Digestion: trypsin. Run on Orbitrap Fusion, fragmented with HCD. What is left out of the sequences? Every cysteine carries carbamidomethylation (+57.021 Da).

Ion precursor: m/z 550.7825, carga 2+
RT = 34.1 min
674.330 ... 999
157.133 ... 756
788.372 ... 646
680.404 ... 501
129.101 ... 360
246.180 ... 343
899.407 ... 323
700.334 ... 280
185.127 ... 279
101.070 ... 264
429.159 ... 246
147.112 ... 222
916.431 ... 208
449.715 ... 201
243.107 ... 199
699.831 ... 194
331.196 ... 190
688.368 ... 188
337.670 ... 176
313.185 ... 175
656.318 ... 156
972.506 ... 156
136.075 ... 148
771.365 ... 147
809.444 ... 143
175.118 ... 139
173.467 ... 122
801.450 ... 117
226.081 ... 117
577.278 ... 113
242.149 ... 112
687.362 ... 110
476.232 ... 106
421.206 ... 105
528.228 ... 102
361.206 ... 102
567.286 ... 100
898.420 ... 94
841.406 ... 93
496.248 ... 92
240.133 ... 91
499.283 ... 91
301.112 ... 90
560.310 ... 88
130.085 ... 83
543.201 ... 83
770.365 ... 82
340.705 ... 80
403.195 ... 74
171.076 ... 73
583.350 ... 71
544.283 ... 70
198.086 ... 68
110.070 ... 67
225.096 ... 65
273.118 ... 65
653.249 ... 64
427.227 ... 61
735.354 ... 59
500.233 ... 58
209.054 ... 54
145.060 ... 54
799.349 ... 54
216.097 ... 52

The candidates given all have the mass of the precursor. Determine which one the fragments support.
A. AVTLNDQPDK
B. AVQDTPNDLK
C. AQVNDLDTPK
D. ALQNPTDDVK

The answer is D.

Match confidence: very strong
Fragment ions:
imm Q 101.070
y1-H2O 129.101
y1-NH3 130.085
y1 147.112
a2 157.133
b2 185.127
internal LQ 242.149
internal QN 243.107
y2 246.180
b3 313.185
y6++ 337.670
y3 361.206
b4 427.227
internal PTDD 429.159
y8-H2O++ 449.715
y4 476.232
internal PTDDV 528.228
y5 577.278
y6-H2O 656.318
y6 674.330
y7-H2O 770.365
y7 788.372
y8-H2O 898.420
y8-NH3 899.407
y8 916.431